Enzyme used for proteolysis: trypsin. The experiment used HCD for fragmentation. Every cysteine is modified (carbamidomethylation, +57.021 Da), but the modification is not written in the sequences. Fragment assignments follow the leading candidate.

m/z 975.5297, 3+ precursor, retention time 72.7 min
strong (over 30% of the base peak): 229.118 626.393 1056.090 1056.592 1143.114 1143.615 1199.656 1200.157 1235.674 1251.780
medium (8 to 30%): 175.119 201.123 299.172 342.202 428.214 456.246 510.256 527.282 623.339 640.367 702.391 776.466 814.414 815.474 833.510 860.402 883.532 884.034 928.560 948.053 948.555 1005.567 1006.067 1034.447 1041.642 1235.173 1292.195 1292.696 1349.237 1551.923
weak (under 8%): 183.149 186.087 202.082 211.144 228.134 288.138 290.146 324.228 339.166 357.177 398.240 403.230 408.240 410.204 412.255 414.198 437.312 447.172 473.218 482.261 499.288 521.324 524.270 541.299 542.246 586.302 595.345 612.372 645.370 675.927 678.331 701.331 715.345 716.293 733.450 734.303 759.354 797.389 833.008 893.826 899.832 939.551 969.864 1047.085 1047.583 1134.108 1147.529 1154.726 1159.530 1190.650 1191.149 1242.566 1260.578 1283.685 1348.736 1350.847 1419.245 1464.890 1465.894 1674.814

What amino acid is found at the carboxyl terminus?
Arginine, R.

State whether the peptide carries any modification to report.
Yes, it carries carbamylation on the N-terminus.

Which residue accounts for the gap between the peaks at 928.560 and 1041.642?
With a residue mass of 113.084, leucine or isoleucine (L/I) matches the gap of 113.082.

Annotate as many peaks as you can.
y1+ 175.12
y2+ 290.15
y3+ 403.23
y5+ 645.37
y6+ 702.39
y7+ 815.47
y7++ 408.24
y8+ 928.56
y9+ 1041.64
y9++ 521.32
y10+ 1154.73
y11+ 1251.78
y11++ 626.39
y12+ 1350.85
y12++ 675.93
y13+ 1464.89
y14+ 1551.92
y14++ 776.47
y15++ 833.01
y16++ 883.53
y17++ 948.05
y18++ 1005.57
y19++ 1056.09
b7+ 814.41
b10+ 1159.53
b11+ 1260.58
y19-H2O++ 1047.09
y19-NH3++ 1047.58
b7-NH3+ 797.39
b11-H2O+ 1242.57
precursor-NH3+++ 969.86
internal-LNA 299.17
internal-PIL 324.23
internal-ELN-H2O 339.17
internal-ELN 357.18
internal-ILGN 398.24
internal-LNAL 412.26
internal-ELNA 428.21
internal-PILI 437.31
internal-TDET 447.17
y15++ iso1 833.51
y16++ iso1 884.03
y17++ iso1 948.56
y18++ iso1 1006.07
y19++ iso1 1056.59
y13+ iso1 1465.89

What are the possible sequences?
(carb)-VELNALMTDETISNVPILILGNKIDR (confidence 0.85) / (carb)-VELANLMTDETISNVPILILGNKIDR (confidence 0.10)
The peaks leave doubt about the order of one residue pair.

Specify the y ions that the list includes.
y1, y2, y3, y5, y6, y7, y8, y9, y10, y11, y12, y13, y14, y15, y16, y17, y18 and y19.

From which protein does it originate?
Small COPII coat GTPase SAR1A (SAR1A, Q9NR31), residues 113 to 138.